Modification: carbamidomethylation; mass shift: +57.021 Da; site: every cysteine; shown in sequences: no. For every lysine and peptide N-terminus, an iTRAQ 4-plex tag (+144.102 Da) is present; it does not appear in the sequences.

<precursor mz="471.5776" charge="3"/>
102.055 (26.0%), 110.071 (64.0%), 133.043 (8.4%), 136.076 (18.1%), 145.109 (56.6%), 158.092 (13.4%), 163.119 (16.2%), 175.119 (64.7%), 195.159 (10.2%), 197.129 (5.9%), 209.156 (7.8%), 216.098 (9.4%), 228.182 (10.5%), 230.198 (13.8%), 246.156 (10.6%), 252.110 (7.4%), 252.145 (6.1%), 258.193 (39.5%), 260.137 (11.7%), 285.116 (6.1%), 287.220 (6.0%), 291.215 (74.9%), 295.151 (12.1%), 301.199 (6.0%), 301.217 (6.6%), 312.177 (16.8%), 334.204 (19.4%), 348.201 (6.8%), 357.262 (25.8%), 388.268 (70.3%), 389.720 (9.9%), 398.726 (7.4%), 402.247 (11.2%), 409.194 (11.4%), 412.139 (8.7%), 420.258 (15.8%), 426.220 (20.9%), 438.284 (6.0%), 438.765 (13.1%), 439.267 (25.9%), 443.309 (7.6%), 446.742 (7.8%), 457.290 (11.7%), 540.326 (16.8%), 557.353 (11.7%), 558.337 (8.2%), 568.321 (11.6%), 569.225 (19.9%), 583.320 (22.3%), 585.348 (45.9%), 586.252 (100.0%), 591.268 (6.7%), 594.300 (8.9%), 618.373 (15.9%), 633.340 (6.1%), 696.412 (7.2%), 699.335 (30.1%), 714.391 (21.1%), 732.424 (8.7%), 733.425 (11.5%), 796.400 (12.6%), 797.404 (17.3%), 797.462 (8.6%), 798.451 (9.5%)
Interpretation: IVNNEICNHR [secure]
PTMs: only the fixed ones; Chemical formula: C55[13C]3H97N20[15N]O18S; Cleavages seen: 8 of 9; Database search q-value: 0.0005; Organism: Mus musculus; Neutral mass: 1411.711 Da; Residues whose order the peaks leave open: none
Annotated peaks:
102.055 (26.0%) = imm(E), 110.071 (64.0%) = imm(H), 133.043 (8.4%) = imm(C(cam)), 136.076 (18.1%) = unassigned, 145.109 (56.6%) = intact tag, 158.092 (13.4%) = y1-NH3, 163.119 (16.2%) = unassigned, 175.119 (64.7%) = y1, 195.159 (10.2%) = unassigned, 197.129 (5.9%) = unassigned, 209.156 (7.8%) = unassigned, 216.098 (9.4%) = unassigned, 228.182 (10.5%) = unassigned, 230.198 (13.8%) = a1, 246.156 (10.6%) = unassigned, 252.110 (7.4%) = internal NH, 252.145 (6.1%) = unassigned, 258.193 (39.5%) = b1, 260.137 (11.7%) = unassigned, 285.116 (6.1%) = y4-NH3++, 287.220 (6.0%) = unassigned, 291.215 (74.9%) = unassigned, 295.151 (12.1%) = y2-NH3, 301.199 (6.0%) = unassigned, 301.217 (6.6%) = unassigned, 312.177 (16.8%) = y2, 334.204 (19.4%) = unassigned, 348.201 (6.8%) = unassigned, 357.262 (25.8%) = b2, 388.268 (70.3%) = unassigned, 389.720 (9.9%) = unassigned, 398.726 (7.4%) = unassigned, 402.247 (11.2%) = unassigned, 409.194 (11.4%) = y3-NH3, 412.139 (8.7%) = internal CNH, 420.258 (15.8%) = unassigned, 426.220 (20.9%) = y3, 438.284 (6.0%) = unassigned, 438.765 (13.1%) = unassigned, 439.267 (25.9%) = unassigned, 443.309 (7.6%) = a3, 446.742 (7.8%) = unassigned, 457.290 (11.7%) = unassigned, 540.326 (16.8%) = unassigned, 557.353 (11.7%) = a4, 558.337 (8.2%) = unassigned, 568.321 (11.6%) = b4-NH3, 569.225 (19.9%) = y4-NH3, 583.320 (22.3%) = unassigned, 585.348 (45.9%) = b4, 586.252 (100.0%) = y4, 591.268 (6.7%) = unassigned, 594.300 (8.9%) = unassigned, 618.373 (15.9%) = unassigned, 633.340 (6.1%) = unassigned, 696.412 (7.2%) = unassigned, 699.335 (30.1%) = y5, 714.391 (21.1%) = b5, 732.424 (8.7%) = unassigned, 733.425 (11.5%) = unassigned, 796.400 (12.6%) = unassigned, 797.404 (17.3%) = unassigned, 797.462 (8.6%) = unassigned, 798.451 (9.5%) = unassigned

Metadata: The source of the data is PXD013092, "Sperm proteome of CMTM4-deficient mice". The biological material was derived from Mus musculus. Conditions of this sample: material: sperm; itraq mix: Cmtm4 knockout and wild type. Protease used: trypsin. MS instrument: Q Exactive.